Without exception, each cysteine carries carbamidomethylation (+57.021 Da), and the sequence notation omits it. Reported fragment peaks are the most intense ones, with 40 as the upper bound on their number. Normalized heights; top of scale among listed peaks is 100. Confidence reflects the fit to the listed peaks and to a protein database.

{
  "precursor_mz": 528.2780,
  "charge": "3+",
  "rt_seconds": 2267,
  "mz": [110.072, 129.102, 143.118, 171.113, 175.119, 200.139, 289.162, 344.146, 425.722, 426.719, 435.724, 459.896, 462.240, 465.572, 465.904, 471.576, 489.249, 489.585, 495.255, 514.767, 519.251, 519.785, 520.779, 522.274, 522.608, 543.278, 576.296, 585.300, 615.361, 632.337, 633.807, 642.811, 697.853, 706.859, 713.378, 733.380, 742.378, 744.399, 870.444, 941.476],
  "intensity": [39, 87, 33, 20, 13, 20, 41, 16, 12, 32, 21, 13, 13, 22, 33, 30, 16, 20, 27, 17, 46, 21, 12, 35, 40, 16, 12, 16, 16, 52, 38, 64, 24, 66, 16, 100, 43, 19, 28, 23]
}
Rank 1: VAKDEVAHTLTENR
P(correct): 0.99
Monoisotopic mass: 1581.8111 Da | Error: +0.7 ppm | Intensity explained: 78% | Measured neutral mass: 1581.812 Da
Marked peaks: imm H at 110.072 | a2 at 143.118 | b2 at 171.113 | y1 at 175.119 | internal AK at 200.139 | y2 at 289.162 | internal DEV at 344.146 | b8 2+ at 425.722 | y7-H2O 2+ at 426.719 | y7 2+ at 435.724 | y8-H2O 2+ at 462.240 | y12 3+ at 471.576 | y13 3+ at 495.255 | y4 at 519.251 | y9 2+ at 520.779 | precursor-H2O 3+ at 522.274 | precursor-NH3 3+ at 522.608 | b5 at 543.278 | y10-H2O 2+ at 576.296 | y10 2+ at 585.300 | y5 at 632.337 | y11-H2O 2+ at 633.807 | y11 2+ at 642.811 | y12-H2O 2+ at 697.853 | y12 2+ at 706.859 | b7 at 713.378 | y6 at 733.380 | y13 2+ at 742.378 | y7 at 870.444 | y8 at 941.476

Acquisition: Sample origin: Homo sapiens. For these spectra the fragmentation method was HCD.